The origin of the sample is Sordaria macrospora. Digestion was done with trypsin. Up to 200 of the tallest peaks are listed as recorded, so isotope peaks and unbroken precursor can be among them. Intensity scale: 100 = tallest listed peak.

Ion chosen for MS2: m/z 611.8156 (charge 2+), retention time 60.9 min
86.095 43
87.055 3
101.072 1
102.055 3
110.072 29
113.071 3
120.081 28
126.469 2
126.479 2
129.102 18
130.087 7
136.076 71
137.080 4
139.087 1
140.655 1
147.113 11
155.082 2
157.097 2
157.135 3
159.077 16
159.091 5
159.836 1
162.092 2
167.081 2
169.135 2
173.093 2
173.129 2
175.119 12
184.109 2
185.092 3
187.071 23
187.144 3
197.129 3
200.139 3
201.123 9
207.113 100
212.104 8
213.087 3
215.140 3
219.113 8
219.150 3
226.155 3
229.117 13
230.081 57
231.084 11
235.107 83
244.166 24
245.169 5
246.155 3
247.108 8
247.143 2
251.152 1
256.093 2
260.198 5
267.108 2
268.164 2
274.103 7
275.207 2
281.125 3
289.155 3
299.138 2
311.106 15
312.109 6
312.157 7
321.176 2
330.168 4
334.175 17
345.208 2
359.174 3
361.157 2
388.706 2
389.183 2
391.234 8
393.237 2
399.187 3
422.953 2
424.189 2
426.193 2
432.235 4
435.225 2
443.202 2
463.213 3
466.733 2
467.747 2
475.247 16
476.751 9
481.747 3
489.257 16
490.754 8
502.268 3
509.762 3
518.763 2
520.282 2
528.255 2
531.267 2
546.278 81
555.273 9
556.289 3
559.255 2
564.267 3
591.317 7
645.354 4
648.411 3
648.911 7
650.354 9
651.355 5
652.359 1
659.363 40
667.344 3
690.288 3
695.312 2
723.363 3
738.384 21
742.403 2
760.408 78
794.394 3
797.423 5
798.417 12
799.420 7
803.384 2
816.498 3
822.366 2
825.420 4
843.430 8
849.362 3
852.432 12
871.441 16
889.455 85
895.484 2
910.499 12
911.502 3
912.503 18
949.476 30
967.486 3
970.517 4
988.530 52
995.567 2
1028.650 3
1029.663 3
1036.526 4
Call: SFVETLGGWAR
Confidence in the match: firm, 99%
Elemental formula: C56H83N15O16; Calculated mass: 1221.6142 Da; Share of listed intensity explained: 51%; Cleavages seen: 9 of 10; Observed mass: 1221.617 Da
Fragment ions:
immonium L/I: 86.10
immonium E: 102.06
immonium F: 120.08
immonium W: 159.09
y1: 175.12
internal TL-CO: 187.14
internal TL-H2O: 197.13
internal VE-CO: 201.12
a2: 207.11
internal TL: 215.14
internal FV-CO: 219.15
internal VE: 229.12
b2: 235.11
y2: 246.16
internal FV: 247.14
internal VET-H2O: 312.16
internal VET: 330.17
b3: 334.18
y3: 432.24
a4: 435.23
b4: 463.21
y4: 489.26
y5: 546.28
b5: 564.27
y6: 659.36
y7-H2O: 742.40
y7: 760.41
y8-H2O: 871.44
y8: 889.46
y9-H2O: 970.52
y9: 988.53